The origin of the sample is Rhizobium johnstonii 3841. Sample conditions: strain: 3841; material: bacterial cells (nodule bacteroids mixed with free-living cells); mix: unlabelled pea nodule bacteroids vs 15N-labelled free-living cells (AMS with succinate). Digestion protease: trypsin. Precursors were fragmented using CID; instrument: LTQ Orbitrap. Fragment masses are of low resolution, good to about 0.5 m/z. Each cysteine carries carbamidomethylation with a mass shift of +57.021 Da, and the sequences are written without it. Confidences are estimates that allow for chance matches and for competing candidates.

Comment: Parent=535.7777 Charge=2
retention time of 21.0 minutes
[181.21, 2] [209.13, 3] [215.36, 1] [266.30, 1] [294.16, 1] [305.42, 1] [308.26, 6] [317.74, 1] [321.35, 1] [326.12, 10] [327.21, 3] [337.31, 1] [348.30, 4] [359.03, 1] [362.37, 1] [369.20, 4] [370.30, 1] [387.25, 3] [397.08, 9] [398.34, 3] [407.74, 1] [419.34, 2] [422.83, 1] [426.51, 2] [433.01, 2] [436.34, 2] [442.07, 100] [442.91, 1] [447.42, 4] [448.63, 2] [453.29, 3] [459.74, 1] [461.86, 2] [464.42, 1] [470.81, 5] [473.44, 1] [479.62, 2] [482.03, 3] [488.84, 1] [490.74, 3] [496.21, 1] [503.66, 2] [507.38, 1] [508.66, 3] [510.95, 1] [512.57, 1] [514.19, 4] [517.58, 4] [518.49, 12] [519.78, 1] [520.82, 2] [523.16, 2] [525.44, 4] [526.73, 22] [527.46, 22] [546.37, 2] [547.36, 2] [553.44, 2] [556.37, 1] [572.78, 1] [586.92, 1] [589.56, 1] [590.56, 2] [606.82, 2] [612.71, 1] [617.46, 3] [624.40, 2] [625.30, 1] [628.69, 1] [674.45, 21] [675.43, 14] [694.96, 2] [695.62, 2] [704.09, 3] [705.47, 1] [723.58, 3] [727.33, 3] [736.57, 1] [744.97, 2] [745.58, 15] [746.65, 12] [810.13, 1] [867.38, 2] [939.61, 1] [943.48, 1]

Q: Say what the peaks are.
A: 348.30 [y4] | 447.42 [y5] | 546.37 [y6] | 617.46 [y7] | 674.45 [y8] | 745.58 [y9] | 442.07 [y10++] | 326.12 [b3] | 397.08 [b4] | 525.44 [b6] | 624.40 [b7] | 723.58 [b8] | 867.38 [b10] | 308.26 [b3-H2O] | 369.20 [a4] | 526.73 [precursor-H2O++] | 625.30 [b7 isotope]

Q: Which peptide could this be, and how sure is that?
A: {"MGHAGAVVSGGK": "99%"}

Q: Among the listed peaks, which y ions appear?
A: y4, y5, y6, y7, y8, y9 and y10.

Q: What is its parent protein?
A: Succinate--CoA ligase [ADP-forming] subunit alpha (sucD, Q1MAW3), residues 255 to 266.

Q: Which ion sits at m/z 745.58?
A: That peak, m/z 745.58, is y9: the last 9 residues (AGAVVSGGK), charge 1+.